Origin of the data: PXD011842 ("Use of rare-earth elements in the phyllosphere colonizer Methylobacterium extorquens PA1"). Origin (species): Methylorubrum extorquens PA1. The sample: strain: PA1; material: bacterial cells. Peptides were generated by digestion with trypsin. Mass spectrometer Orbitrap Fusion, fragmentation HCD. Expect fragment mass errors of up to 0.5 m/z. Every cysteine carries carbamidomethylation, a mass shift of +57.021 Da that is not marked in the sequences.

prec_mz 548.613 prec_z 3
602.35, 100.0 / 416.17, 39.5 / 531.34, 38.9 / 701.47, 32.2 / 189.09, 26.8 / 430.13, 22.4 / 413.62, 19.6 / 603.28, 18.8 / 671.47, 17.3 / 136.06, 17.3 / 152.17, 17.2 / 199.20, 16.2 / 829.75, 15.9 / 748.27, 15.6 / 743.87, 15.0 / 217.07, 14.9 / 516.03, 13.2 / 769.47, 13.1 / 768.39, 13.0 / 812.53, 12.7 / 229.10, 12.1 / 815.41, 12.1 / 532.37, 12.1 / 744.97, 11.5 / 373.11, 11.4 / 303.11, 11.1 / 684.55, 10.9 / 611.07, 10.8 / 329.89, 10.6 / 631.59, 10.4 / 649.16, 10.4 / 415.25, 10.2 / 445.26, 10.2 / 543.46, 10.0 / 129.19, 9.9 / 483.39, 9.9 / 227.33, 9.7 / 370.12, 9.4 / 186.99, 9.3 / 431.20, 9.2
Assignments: [(303.11, "y(2) +QR"), (152.17, "y(2)++"), (416.17, "y(3) +L"), (531.34, "y(4) +D"), (602.35, "y(5) +A"), (701.47, "y(6) +V"), (415.25, "y(7)++ +Q"), (217.07, "b(2) +DT"), (445.26, "b(4) +LD"), (815.41, "b(8)"), (671.47, "b(13)++"), (189.09, "a(2)"), (532.37, "y(4) M+1"), (603.28, "y(5) M+1")]
Likeliest peptide: DTLDALDAQVADLQR, high
Molecular formula: C68H114N20O27
Calculated mass: 1642.8162 Da
Matched intensity: 52%
Bonds covered: 8 of 14
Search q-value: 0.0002
Protein match: Argininosuccinate lyase (argH, A9W714)
Protein positions: 124-138
Neutral mass: 1642.817 Da